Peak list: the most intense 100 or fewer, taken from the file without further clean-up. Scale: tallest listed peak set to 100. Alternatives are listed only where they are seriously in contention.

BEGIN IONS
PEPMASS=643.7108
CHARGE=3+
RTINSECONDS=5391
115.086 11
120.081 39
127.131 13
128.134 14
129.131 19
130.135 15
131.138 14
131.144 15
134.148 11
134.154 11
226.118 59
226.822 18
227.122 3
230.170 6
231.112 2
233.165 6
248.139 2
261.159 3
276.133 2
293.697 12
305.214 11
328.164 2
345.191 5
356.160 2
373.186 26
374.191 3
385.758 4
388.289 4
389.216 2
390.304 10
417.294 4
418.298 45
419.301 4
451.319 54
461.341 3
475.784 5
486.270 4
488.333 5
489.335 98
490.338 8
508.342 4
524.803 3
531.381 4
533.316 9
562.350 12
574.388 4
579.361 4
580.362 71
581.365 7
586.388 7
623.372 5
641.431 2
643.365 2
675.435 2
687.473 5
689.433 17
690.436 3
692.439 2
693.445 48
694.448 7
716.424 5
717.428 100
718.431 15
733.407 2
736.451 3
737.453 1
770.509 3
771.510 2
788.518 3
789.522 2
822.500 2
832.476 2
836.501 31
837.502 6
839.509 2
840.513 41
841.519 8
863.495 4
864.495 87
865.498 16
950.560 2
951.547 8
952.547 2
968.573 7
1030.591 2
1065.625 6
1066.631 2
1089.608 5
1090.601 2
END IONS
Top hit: [TMTpro]-LAPMFPQFLEK[TMTpro], 99%
Mods: a TMTpro tag on the N-terminus and a TMTpro tag on K11; Precursor mass error: +0.8 ppm; Share of listed intensity explained: 88%; Measured neutral mass: 1928.111 Da
Explained peaks:
m/z 120.08: immonium F
m/z 127.13: tag reporter
m/z 128.13: tag reporter
m/z 129.13: tag reporter
m/z 130.14: tag reporter
m/z 131.14: tag reporter
m/z 131.14: tag reporter
m/z 134.15: tag reporter
m/z 134.15: tag reporter
m/z 226.12: int. PQ
m/z 227.12: int. PQ iso1
m/z 233.17: int. FL-CO
m/z 248.14: int. QF-CO
m/z 261.16: int. FL
m/z 276.13: int. QF
m/z 305.21: intact tag
m/z 373.19: int. FPQ
m/z 374.19: int. FPQ iso1
m/z 389.22: int. QFL
m/z 390.30: a1
m/z 418.30: b1
m/z 419.30: b1 iso1
m/z 451.32: y1
m/z 461.34: a2
m/z 475.78: y5-H2O 2+
m/z 486.27: int. PQFL
m/z 489.34: b2
m/z 490.34: b2 iso1
m/z 524.80: y6-NH3 2+
m/z 533.32: y6 2+
m/z 562.35: y2-H2O
m/z 580.36: y2
m/z 581.37: y2 iso1
m/z 586.39: b3
m/z 675.44: y3-H2O
m/z 689.43: a4
m/z 690.44: a4 iso1
m/z 693.45: y3
m/z 694.45: y3 iso1
m/z 717.43: b4
m/z 718.43: b4 iso1
m/z 822.50: y4-H2O
m/z 836.50: a5
m/z 837.50: a5 iso1
m/z 840.51: y4
m/z 841.52: y4 iso1
m/z 864.50: b5
m/z 865.50: b5 iso1
m/z 950.56: y5-H2O
m/z 951.55: y5-NH3
m/z 952.55: y5-NH3 iso1
m/z 968.57: y5
m/z 1065.63: y6
m/z 1066.63: y6 iso1
m/z 1089.61: b7
m/z 1090.60: b7 iso1

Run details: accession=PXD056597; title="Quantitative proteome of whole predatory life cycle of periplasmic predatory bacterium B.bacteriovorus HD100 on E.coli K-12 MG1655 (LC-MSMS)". Species of origin: Bdellovibrio bacteriovorus HD100. Conditions of this sample: strain: HD100 and K-12 MG1655; material: cell pellet; genotype: wild type; medium: Ca/HEPES buffer. Digestion of the proteins employed trypsin. Instrument used: Orbitrap Fusion Lumos.